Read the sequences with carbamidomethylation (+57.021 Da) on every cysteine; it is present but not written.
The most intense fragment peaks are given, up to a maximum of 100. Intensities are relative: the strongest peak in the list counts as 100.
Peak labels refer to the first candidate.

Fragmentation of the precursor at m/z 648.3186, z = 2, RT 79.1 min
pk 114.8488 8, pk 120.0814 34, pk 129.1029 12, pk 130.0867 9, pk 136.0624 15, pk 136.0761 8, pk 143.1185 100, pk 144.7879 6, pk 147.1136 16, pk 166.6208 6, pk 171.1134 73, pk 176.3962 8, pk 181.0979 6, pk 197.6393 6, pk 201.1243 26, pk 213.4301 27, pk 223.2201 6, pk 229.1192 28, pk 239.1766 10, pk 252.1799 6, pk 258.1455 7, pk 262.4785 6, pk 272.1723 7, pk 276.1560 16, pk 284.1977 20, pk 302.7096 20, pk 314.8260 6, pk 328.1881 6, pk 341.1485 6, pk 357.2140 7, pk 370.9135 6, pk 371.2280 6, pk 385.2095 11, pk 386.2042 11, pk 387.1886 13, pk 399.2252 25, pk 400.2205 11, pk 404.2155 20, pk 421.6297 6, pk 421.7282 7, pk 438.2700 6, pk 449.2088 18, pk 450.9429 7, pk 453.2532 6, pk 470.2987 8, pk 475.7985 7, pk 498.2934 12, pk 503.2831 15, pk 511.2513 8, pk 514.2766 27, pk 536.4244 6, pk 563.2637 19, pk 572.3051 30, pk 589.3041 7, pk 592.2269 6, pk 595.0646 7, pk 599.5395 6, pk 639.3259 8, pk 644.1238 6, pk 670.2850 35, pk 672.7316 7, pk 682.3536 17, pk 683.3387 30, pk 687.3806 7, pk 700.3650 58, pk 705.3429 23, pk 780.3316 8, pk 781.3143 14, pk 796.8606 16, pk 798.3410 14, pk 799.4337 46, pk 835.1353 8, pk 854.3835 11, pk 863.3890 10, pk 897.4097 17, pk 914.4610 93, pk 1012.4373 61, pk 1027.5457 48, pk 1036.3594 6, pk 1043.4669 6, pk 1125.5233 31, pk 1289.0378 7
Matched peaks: y1-H2O+ 129.10 | y1-NH3+ 130.09 | a2+ 143.12 | y1+ 147.11 | b2+ 171.11 | internal LD-CO 201.12 | internal LD 229.12 | y2-H2O+ 258.15 | y2+ 276.16 | b3+ 284.20 | internal LDV 328.19 | a4+ 371.23 | y3-H2O+ 386.20 | y3-NH3+ 387.19 | b4+ 399.23 | y7-H3PO4++ 400.22 | y3+ 404.22 | y7++ 449.21 | a5+ 470.30 | b5+ 498.29 | y4+ 503.28 | y9-H3PO4++ 514.28 | y9++ 563.26 | y5-H3PO4+ 572.31 | y5+ 670.29 | y6-H3PO4+ 700.37 | y6-H2O+ 780.33 | y6-NH3+ 781.31 | y6+ 798.34 | y7-H3PO4+ 799.43 | y7+ 897.41 | y8-H3PO4+ 914.46 | y8+ 1012.44 | y9-H3PO4+ 1027.55 | y9+ 1125.52
Peptide call: GILDVQS(+79.97)VQEK
P(correct): 99%
Modifications: phosphorylation on S7
Chemical formula: C52H91N14O22P
Monoisotopic mass: 1294.6170 Da
Precursor error: +4.4 ppm
Intensity explained: 68%
Cleavages seen: 9 of 10
Observed mass: 1294.623 Da

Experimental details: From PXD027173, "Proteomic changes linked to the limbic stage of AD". organism=Homo sapiens. The proteins had been digested by trypsin. MS instrument: Q Exactive HF | fragmentation: HCD.